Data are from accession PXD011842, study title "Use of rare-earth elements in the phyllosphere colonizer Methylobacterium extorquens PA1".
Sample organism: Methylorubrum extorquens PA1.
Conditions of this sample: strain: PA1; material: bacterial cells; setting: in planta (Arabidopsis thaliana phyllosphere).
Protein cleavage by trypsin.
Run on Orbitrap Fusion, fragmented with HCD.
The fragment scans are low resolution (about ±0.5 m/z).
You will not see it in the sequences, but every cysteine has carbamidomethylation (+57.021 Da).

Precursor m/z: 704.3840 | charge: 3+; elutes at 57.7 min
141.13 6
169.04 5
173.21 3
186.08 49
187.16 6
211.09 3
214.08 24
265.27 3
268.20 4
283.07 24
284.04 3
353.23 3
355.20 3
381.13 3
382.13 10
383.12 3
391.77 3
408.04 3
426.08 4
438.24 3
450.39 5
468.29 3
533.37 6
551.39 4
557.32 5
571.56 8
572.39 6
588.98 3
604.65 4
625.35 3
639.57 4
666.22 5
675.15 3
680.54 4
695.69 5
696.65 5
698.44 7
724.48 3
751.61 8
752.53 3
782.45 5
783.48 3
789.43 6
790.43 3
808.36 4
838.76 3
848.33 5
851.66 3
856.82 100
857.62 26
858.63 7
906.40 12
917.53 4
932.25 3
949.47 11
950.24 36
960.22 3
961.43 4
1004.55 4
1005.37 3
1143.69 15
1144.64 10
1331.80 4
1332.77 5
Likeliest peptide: NVSVPLGLSTPEKPEISSTR [50%] or NVSVPIGLSTPEKPEISSTR [50%]
I/L variants: identical fragment masses.
Ions assigned, assuming the first:
- y4, 450.39
- y7, 789.43
- y8, 917.53
- y10, 1143.69
- y12, 1331.80
- y14++, 751.61
- y16++, 856.82
- y16+++, 571.56
- y17++, 906.40
- y18++, 949.47
- b2, 214.08
- b3-H2O, 283.07
- a2, 186.08
- y10+++ or b4-H2O, 382.13
- y7 M+1, 790.43
- y10 M+1, 1144.64